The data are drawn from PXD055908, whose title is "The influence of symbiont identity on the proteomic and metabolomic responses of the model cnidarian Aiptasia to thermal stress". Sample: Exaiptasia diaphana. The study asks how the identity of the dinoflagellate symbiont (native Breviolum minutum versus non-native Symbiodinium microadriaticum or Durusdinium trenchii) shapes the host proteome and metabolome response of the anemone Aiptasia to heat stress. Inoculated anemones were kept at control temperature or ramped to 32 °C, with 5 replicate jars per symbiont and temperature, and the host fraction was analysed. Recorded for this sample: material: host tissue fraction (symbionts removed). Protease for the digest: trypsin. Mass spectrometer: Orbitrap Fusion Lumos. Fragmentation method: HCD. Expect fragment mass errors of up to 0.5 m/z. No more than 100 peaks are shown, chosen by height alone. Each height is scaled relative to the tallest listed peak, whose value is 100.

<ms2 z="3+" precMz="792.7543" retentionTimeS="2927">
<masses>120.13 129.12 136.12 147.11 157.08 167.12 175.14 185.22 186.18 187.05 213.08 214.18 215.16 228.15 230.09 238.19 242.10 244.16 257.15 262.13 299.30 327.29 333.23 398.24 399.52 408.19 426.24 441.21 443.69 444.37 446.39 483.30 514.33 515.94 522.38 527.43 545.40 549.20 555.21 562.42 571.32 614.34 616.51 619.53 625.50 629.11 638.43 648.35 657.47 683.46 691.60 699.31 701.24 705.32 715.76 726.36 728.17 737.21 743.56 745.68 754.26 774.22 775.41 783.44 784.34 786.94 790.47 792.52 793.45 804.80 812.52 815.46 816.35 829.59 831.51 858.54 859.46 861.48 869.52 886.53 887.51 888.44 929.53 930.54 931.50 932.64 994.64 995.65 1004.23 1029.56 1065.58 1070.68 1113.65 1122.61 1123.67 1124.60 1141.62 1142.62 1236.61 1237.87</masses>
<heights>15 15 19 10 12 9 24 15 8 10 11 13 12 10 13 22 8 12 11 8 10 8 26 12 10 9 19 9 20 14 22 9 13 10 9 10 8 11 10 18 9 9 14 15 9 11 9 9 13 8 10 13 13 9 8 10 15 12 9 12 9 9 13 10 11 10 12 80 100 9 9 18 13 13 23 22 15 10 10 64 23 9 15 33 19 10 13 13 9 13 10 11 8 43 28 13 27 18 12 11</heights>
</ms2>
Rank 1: [+57.0215]-RIVSTSNAPSAIGAYSQAVIADK
Confidence: moderate
Observed mass: 2375.241 Da
Assignments: 129.12: y1-H2O | 136.12: immonium Y | 147.11: y1 | 214.18: b1 | 244.16: y2-H2O | 257.15: b4 2+ | 262.13: y2 | 299.30: a2 | 327.29: b2 | 333.23: y3 | 426.24: b3 | 443.69: b8 2+ | 446.39: y4 | 545.40: y5 | 571.32: b11 2+ | 614.34: b5 | 616.51: y6 | 786.94: p-H2O 3+ | 815.46: b7 | 831.51: y8 | 858.54: a8 | 869.52: b8-NH3 | 886.53: b8 | 887.51: b8 isotope | 994.64: y9 | 1065.58: y10 | 1070.68: b10 | 1122.61: y11 | 1141.62: b11 | 1142.62: b11 isotope